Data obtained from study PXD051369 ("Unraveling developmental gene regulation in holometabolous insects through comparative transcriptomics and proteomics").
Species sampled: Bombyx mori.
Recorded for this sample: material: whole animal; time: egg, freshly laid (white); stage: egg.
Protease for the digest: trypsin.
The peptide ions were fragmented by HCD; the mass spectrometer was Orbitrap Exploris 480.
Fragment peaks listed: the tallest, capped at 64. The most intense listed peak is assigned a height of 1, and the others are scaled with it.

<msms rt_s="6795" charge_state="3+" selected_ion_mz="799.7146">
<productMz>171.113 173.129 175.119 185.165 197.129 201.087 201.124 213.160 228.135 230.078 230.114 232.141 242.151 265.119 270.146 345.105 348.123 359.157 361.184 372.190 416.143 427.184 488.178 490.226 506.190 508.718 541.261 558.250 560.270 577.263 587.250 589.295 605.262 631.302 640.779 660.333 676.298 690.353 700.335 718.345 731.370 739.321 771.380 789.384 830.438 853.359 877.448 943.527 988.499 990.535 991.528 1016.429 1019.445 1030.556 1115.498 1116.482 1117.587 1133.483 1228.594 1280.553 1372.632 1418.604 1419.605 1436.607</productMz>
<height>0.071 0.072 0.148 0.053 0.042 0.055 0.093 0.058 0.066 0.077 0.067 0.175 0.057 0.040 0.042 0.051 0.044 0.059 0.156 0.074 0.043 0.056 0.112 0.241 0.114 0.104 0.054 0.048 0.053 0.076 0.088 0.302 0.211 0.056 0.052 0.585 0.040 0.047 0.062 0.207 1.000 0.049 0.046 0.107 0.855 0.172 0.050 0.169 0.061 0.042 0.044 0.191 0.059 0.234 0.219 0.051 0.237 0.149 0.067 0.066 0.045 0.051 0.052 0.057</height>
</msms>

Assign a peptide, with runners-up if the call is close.
#1 SAAEM[+15.9949]VLADDNFSSIVAAVEEGR (99%)

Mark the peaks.
171.113 (int. VA), 173.129 (int. SI-CO), 175.119 (y1), 185.165 (int. VL-CO), 201.087 (int. AE), 201.124 (int. SI), 213.160 (int. VL), 230.078 (int. DN), 230.114 (b3), 232.141 (y2), 242.151 (int. VAA), 345.105 (int. DDN), 348.123 (int. AEM[+15.9949]), 359.157 (b4), 361.184 (y3), 416.143 (int. ADDN), 488.178 (b5-H2O), 490.226 (y4), 506.190 (b5), 541.261 (b6-CH4SO), 577.263 (a6), 587.250 (b6-H2O), 589.295 (y5), 605.262 (b6), 660.333 (y6), 690.353 (a7), 700.335 (b7-H2O), 718.345 (b7), 731.370 (y7), 771.380 (b8-H2O), 789.384 (b8), 830.438 (y8), 943.527 (y9), 1019.445 (b10), 1030.556 (y10), 1117.587 (y11), 1133.483 (b11), 1280.553 (b12), 1436.607 (b14-H2O)

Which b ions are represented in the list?
b3, b4, b5, b6, b7, b8, b10, b11 and b12.

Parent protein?
Calcium-transporting ATPase (100302733, C7AQP4), residues 729 to 751.